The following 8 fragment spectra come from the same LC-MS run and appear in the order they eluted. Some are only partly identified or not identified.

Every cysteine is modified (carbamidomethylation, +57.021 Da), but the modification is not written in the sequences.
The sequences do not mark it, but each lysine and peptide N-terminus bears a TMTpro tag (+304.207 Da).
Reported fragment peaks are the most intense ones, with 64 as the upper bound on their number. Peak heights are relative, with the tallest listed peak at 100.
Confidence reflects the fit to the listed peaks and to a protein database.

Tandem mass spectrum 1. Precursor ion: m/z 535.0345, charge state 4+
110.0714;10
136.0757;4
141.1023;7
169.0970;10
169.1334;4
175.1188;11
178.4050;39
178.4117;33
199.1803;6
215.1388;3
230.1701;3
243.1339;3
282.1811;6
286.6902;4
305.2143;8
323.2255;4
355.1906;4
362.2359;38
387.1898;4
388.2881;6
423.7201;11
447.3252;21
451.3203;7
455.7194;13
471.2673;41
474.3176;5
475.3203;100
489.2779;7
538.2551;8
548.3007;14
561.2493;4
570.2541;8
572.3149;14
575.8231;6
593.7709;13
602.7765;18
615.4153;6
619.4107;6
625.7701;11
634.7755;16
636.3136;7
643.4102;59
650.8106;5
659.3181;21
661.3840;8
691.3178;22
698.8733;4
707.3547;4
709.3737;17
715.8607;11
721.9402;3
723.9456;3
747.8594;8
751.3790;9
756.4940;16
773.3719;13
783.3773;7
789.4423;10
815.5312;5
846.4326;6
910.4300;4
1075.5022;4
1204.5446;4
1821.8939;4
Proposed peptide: GIPALIENDHHM[Oxidation]NSIR (very high)
Assigned peaks: 110.0714 imm(H), 141.1023 int PA-CO, 169.0970 int PA, 175.1188 y1, 215.1388 int IE-CO, 243.1339 int IE, 282.1811 int IPA, 305.2143 tag ion, 355.1906 y6-CH4SO++, 362.2359 b1, 387.1898 y6++, 423.7201 y7-CH4SO++, 447.3252 a2, 455.7194 y7++, 471.2673 y4-H2O, 475.3203 b2, 489.2779 y4, 538.2551 y9-CH4SO++, 561.2493 y9-H2O++, 570.2541 y9++, 572.3149 y5-CH4SO, 602.7765 y10-CH4SO++, 615.4153 a4, 625.7701 y10-H2O++, 634.7755 y10++, 636.3136 y5, 643.4102 b4, 659.3181 y11-CH4SO++, 691.3178 y11++, 709.3737 y6-CH4SO, 715.8607 y12-CH4SO++, 747.8594 y12++, 751.3790 y13-CH4SO++, 756.4940 b5, 773.3719 y6, 783.3773 y13++, 846.4326 y7-CH4SO, 910.4300 y7, 1075.5022 y9-CH4SO, 1204.5446 y10-CH4SO

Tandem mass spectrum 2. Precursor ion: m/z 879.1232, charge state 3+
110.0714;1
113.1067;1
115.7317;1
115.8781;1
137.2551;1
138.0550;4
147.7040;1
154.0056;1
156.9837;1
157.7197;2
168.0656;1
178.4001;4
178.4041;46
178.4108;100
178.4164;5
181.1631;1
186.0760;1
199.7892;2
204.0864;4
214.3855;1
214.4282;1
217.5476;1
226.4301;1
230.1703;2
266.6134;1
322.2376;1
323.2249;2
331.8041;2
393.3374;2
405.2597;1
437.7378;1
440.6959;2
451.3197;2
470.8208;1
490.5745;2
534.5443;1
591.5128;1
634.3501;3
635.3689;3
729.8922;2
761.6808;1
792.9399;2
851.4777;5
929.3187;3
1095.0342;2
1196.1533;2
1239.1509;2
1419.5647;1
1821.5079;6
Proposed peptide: unidentified

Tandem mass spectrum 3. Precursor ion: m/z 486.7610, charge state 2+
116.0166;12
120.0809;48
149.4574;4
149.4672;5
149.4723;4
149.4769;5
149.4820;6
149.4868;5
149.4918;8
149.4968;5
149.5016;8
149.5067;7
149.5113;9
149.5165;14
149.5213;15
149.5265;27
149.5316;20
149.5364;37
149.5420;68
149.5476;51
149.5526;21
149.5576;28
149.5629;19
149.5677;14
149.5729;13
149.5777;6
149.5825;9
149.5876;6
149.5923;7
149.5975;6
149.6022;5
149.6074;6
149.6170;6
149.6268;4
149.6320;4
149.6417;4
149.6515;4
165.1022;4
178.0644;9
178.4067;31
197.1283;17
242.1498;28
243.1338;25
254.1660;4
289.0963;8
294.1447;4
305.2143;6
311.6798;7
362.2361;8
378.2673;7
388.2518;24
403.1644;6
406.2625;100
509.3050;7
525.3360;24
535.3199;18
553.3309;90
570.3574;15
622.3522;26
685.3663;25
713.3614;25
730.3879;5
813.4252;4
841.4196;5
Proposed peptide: none found

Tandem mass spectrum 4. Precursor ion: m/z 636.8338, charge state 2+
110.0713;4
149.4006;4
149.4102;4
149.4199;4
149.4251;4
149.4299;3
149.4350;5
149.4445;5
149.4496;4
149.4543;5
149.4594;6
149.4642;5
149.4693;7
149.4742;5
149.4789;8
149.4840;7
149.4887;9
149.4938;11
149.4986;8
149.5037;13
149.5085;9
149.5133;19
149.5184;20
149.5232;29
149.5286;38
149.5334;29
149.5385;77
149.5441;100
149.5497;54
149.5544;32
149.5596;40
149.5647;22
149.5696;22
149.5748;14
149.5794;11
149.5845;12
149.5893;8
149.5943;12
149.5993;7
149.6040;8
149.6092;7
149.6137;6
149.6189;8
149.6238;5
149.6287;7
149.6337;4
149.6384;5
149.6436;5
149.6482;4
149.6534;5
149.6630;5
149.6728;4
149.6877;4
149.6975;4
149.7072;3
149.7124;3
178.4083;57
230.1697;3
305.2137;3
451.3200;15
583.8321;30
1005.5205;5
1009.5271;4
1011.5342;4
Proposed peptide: none found

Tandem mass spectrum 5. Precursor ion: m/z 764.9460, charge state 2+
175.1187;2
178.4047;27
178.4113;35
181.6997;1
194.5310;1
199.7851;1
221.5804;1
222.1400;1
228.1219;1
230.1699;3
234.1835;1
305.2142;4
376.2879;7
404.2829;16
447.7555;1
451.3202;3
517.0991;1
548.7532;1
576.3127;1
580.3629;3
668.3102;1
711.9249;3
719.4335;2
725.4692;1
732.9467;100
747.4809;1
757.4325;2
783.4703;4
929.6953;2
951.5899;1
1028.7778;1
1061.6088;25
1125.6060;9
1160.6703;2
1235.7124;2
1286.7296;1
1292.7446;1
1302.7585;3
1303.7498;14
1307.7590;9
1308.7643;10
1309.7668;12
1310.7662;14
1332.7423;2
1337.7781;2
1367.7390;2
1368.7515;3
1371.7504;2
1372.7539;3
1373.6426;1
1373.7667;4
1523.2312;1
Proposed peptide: unknown

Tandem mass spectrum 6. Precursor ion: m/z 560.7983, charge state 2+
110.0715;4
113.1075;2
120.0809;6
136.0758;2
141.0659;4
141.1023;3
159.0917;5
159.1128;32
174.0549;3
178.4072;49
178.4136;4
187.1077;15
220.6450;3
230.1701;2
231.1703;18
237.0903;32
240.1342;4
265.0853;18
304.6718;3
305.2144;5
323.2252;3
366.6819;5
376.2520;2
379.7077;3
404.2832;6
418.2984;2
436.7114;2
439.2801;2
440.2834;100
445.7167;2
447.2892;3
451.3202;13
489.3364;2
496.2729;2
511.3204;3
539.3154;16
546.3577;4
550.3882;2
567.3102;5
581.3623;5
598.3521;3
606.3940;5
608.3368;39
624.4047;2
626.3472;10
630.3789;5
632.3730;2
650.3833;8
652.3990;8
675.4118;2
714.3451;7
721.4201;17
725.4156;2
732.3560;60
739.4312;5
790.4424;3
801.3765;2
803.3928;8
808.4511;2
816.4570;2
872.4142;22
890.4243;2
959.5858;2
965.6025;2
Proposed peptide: no confident match

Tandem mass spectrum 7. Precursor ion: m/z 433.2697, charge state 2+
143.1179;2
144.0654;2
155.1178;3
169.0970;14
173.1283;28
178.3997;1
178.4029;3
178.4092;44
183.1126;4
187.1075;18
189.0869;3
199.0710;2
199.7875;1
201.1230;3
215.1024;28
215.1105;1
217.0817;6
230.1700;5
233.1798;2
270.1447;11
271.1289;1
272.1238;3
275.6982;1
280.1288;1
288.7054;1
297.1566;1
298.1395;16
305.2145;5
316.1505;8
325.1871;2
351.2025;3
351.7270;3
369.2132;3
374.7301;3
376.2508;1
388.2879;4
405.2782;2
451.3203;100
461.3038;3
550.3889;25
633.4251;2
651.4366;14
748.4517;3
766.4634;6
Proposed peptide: unassigned

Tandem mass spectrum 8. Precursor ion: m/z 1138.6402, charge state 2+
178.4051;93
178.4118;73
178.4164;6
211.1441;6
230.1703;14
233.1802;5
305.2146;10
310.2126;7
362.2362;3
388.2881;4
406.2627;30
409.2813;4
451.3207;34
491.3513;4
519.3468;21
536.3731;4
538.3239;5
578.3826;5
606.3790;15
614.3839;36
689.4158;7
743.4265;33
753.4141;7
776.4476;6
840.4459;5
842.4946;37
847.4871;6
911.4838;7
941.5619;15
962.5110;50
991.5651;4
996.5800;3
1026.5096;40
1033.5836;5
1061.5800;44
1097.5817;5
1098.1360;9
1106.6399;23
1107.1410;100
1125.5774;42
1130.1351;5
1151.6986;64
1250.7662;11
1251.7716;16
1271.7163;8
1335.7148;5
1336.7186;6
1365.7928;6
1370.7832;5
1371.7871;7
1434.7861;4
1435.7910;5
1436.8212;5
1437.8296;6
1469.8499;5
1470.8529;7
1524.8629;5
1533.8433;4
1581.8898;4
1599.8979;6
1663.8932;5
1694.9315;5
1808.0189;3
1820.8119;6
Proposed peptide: no peptide assigned

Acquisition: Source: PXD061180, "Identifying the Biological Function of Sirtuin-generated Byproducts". Sample: Homo sapiens. Sample details: strain: HCT116; material: cell lysate; extract: soluble fraction after 48-58 °C heat gradient; multiplexed treatments: water control, O-acetyl-ADP-ribose, ADP-ribose, nicotinamide, NAD, AMP (1 mM each). Proteins were proteolysed with trypsin. These are HCD spectra acquired on Orbitrap Fusion Lumos.